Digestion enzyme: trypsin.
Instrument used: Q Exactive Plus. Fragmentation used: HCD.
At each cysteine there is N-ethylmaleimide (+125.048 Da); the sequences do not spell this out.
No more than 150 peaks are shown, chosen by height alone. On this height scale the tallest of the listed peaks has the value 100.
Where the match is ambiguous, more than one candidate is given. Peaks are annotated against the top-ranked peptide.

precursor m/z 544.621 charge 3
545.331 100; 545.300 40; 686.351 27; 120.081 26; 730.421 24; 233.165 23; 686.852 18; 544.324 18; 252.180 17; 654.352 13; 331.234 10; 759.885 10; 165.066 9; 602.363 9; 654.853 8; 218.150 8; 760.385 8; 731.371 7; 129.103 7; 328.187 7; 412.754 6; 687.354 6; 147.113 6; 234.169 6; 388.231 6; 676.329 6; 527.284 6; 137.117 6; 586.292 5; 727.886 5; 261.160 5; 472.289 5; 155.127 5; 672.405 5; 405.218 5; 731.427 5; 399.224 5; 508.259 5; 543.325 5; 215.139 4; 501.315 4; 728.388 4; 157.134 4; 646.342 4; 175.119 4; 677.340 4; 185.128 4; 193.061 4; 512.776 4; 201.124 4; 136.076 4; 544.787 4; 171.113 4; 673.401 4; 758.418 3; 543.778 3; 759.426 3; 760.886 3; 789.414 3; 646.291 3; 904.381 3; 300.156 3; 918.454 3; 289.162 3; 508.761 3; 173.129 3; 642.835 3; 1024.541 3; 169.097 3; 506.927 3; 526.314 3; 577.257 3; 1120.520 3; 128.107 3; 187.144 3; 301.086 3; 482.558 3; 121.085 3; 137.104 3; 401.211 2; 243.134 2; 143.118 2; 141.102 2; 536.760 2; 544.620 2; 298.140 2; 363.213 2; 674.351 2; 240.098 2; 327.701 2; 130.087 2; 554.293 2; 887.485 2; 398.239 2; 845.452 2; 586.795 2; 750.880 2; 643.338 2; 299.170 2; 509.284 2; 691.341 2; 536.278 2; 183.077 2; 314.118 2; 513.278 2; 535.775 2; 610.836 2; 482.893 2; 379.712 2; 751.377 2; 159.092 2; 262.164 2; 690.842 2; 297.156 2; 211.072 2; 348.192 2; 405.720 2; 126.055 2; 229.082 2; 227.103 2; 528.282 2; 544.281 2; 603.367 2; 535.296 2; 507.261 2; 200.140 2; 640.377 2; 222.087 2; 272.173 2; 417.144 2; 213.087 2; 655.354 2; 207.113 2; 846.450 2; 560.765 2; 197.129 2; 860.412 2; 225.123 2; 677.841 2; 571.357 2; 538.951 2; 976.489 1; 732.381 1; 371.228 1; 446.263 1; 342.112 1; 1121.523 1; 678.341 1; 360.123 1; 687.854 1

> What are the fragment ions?
  120.08 immonium F
  121.09 immonium F iso1
  137.12 y1-H2O
  155.13 y1
  233.17 a2
  234.17 y2-H2O
  252.18 y2
  261.16 b2
  262.16 b2 iso1
  348.19 b3
  363.21 y3-H2O
  506.93 y12^3
  507.26 y12^3 iso1
  509.28 y4
  512.78 y8^2
  513.28 y8^2 iso1
  544.62 precursor^3
  554.29 y9-CH4SO^2
  586.29 y9^2
  586.80 y9^2 iso1
  610.84 y10-CH4SO^2
  642.84 y10^2
  643.34 y10^2 iso1
  646.34 y5
  654.35 y11-CH4SO^2
  654.85 y11-CH4SO^2 iso1
  655.35 y11-CH4SO^2 iso2
  686.35 y11^2
  686.85 y11^2 iso1
  687.35 y11^2 iso2
  687.85 y11^2 iso3
  690.84 b11^2
  691.34 b11^2 iso1
  727.89 y12-CH4SO^2
  728.39 y12-CH4SO^2 iso1
  750.88 y12-H2O^2
  751.38 y12-H2O^2 iso1
  759.89 y12^2
  760.39 y12^2 iso1
  760.89 y12^2 iso2
  887.49 y7
  1024.54 y8

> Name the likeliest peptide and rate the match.
LFSLM(+15.99)HQIHQEPK(+8.01)
Confidence: confident
Alternative assignments: n/a